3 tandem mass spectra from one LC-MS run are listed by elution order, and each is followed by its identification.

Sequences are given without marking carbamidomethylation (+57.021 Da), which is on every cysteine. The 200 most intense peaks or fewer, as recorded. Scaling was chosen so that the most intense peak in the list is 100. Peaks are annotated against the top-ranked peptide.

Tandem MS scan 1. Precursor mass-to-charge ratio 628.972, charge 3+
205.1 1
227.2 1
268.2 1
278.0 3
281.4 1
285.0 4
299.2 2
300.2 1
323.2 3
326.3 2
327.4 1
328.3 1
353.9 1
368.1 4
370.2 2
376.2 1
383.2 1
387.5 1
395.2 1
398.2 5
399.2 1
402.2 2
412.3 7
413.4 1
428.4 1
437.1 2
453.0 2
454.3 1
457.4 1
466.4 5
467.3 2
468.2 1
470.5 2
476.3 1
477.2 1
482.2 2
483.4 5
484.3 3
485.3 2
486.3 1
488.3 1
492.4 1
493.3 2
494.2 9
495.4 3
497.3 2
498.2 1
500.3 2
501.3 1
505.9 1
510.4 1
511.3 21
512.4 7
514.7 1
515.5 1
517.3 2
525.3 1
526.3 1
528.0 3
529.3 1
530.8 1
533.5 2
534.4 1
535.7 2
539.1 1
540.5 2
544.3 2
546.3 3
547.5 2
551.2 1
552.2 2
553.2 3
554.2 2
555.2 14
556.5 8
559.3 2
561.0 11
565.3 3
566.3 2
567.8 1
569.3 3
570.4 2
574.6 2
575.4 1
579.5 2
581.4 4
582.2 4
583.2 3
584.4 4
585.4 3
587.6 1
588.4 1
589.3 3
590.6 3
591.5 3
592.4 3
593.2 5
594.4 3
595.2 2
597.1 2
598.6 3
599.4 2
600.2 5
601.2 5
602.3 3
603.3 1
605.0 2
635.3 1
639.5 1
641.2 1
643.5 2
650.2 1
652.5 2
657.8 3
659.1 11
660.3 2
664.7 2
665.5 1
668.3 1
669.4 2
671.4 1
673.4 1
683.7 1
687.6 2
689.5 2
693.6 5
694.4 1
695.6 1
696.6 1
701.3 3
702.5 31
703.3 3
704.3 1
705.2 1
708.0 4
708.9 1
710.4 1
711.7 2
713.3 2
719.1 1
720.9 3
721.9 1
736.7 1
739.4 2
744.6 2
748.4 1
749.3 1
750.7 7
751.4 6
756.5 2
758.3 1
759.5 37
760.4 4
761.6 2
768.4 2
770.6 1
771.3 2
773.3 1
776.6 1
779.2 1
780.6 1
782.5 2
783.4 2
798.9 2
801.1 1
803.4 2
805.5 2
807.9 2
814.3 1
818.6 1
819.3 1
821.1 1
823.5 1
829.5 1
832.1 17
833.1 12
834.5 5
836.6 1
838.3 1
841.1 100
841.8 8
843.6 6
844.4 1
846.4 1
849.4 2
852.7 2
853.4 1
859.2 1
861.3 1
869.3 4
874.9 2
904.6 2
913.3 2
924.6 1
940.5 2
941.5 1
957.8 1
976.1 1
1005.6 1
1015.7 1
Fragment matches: y6 782.5 | y11(2+) 659.1 | y13(2+) +NS 759.5 | y14(2+) +Y 841.1 | y14(3+) 561.0 | b3 +GFY 368.1 | b5 +NS 569.3 | y14-H2O(2+) 832.1 | y14-H2O(3+) 555.2 | y12(2+) or b12(2+) 702.5
Leading candidate: GFYNSVYNASWNHVVK
Confidence in the match: confident, 99%
Bond coverage: 4 of 15
Protein: Retrotransposon hot spot (RHS) protein (TCDM_02054, V5BNA2)
Stretches of unproven order: G1-F2, N4-S5, V6-S10, W11-K16

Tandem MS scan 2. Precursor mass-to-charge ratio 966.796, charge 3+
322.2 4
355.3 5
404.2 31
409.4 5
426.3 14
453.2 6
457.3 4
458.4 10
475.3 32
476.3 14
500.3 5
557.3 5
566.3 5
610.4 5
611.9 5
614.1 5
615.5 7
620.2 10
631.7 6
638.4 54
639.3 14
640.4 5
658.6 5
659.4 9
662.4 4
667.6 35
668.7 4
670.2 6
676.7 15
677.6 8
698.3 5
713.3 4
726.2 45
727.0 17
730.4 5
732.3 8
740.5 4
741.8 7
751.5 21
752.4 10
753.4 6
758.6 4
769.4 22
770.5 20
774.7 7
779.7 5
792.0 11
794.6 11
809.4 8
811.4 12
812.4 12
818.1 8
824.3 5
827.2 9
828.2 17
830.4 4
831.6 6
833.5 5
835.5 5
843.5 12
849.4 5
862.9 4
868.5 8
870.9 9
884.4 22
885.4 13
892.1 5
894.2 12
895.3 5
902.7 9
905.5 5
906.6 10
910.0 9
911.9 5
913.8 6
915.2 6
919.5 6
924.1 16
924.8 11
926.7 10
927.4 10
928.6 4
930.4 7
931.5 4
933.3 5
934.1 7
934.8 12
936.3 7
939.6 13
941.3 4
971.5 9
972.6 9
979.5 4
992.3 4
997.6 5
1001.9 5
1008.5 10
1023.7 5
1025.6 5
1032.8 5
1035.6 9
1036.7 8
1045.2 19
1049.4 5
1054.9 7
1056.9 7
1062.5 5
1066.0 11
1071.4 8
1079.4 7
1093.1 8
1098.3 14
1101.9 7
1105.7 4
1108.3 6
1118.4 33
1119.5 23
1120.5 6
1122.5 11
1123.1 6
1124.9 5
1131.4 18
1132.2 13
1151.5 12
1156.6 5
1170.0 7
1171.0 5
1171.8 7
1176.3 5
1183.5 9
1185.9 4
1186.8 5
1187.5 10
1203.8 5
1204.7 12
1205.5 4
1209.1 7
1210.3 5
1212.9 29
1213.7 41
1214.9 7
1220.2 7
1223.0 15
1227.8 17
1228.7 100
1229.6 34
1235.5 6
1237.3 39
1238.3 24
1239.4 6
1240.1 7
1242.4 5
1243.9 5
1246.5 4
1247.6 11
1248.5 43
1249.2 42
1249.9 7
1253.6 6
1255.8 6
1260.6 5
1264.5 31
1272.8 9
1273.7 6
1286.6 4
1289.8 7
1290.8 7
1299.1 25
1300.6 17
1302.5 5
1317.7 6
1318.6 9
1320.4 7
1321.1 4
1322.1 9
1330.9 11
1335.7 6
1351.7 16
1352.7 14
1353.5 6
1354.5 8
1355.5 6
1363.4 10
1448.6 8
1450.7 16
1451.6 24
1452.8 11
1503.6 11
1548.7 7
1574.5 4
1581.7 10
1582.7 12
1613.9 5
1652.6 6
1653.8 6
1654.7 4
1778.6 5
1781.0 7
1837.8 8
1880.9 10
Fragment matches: y3 +TQR 404.2 | y4 +A 475.3 | y5 +Y 638.4 | y6 +M 769.4 | y7 +D 884.4 | y8 +S 971.5 | y9 +F 1118.4 | y10 +Q 1246.5 | y11(2+) +A 659.4 | y12 +M 1448.6 | y22(2+) 1237.3 | y23(2+) +A 1272.8 | b3 +LQI 355.3 | b4 +A 426.3 | b6 +PS 610.4 | b8 +SN 811.4 | b11 +PNE 1151.5 | b13 +TV 1351.7 | b13(2+) 676.7 | b14 +V 1450.7 | b14(2+) 726.2 | b15 +M 1581.7 | b16(2+) +A 827.2 | b17 +Q 1781.0 | b20(2+) +FSD 1066.0 | b21(2+) +M 1131.4 | b22(2+) +Y 1212.9 | b23(2+) +A 1248.5 | b24(2+) +T 1299.1 | y4-H2O 457.3 | y11-NH3 1300.6 | b13-H2O(2+) 667.6 | y4 isotope 476.3 | y5 isotope 639.3 | y7 isotope 885.4 | y9 isotope 1119.5 | b13 isotope 1352.7 | b15 isotope 1582.7
Leading candidate: LQIAPSSNPNETVVMAQFSDMYATQR
Confidence in the match: confident, 99%
Bond coverage: 17 of 25
Protein: RRM domain-containing protein (TCDM_04390, V5B118)
Stretches of unproven order: L1-I3, P5-S6, S7-N8, P9-E11, T12-V13, Q25-R26

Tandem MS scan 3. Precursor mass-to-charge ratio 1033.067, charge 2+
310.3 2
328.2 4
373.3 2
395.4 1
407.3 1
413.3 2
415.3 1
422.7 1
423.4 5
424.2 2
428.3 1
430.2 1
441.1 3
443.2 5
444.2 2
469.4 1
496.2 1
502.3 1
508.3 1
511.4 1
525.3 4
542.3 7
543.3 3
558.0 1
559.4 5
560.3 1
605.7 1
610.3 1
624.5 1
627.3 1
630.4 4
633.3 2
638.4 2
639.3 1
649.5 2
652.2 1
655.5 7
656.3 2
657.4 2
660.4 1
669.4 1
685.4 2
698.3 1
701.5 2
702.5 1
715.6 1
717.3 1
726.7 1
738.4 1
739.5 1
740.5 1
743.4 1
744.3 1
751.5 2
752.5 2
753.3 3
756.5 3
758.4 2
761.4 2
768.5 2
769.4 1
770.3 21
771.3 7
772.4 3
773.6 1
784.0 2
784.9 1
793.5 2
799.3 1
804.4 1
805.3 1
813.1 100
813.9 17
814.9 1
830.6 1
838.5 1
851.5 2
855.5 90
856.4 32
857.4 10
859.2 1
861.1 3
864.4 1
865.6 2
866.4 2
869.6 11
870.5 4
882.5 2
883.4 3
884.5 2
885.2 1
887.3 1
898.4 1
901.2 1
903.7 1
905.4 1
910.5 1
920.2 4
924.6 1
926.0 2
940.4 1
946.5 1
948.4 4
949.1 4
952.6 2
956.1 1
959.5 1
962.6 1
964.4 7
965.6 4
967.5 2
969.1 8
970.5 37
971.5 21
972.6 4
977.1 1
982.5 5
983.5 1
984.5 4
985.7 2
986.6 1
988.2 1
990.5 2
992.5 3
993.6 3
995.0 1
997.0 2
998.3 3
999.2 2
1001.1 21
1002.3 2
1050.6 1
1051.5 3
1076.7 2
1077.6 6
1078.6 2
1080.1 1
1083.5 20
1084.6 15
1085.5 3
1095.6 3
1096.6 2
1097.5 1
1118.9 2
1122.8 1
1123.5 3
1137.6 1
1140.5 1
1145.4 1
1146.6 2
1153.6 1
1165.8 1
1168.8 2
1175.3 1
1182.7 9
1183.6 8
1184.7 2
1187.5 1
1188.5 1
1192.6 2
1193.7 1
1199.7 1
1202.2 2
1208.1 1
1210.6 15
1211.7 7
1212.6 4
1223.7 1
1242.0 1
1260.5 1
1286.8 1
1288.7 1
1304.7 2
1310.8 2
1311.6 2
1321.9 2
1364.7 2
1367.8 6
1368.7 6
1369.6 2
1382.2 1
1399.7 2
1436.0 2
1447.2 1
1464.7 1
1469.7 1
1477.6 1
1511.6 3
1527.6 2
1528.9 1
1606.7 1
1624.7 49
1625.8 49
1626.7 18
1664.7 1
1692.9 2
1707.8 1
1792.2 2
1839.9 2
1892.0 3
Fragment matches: y3 +VVR 373.3 | y4 +W 559.4 | y5 +A 630.4 | y6 +A 701.5 | y7 +G 758.4 | y8 +P 855.5 | y9 +D 970.5 | y10 +I 1083.5 | y11 +V 1182.7 | y13 +GQ 1367.8 | y15 +PC 1624.7 | y15(2+) 813.1 | y16(2+) +I 869.6 | b3 +LIT 328.2 | b8 883.4 | b9 +V 982.5 | b10 +I 1095.6 | b11 +D 1210.6 | b16 1692.9 | y9-H2O 952.6 | b3-H2O 310.3 | b4-H2O 423.4 | b8-NH3 866.4 | b9-H2O 964.4 | b10-H2O 1077.6 | b4-H2O isotope 424.2 | y4 isotope 560.3 | y6 isotope 702.5 | y8 isotope 856.4 | b8 isotope 884.5 | y9 isotope 971.5 | b9 isotope 983.5 | b10-H2O isotope 1078.6 | y10 isotope 1084.6 | b10 isotope 1096.6 | y11 isotope 1183.6 | b11 isotope 1211.7 | y15 isotope 1625.8
Leading candidate: LITIPCGQVIDPGAAWVVR
Confidence in the match: confident, 99%
Bond coverage: 12 of 18
Protein: Putative chaperone DNAJ protein (TCDM_04677, V5DH06)
Stretches of unproven order: L1-T3, P5-C6, G7-Q8, V17-R19

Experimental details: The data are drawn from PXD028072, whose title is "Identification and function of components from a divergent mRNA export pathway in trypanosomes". Sample source (organism): Trypanosoma cruzi Dm28c. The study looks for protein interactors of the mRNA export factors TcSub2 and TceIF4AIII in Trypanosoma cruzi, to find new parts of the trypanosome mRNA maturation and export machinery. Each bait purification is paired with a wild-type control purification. Recorded for this sample: strain: Dm28c; treatment: pull-down bait TcSub2. Digestion protease: trypsin. Source instrument: LTQ Orbitrap XL ETD. Fragment masses are of low resolution, good to about 0.5 m/z.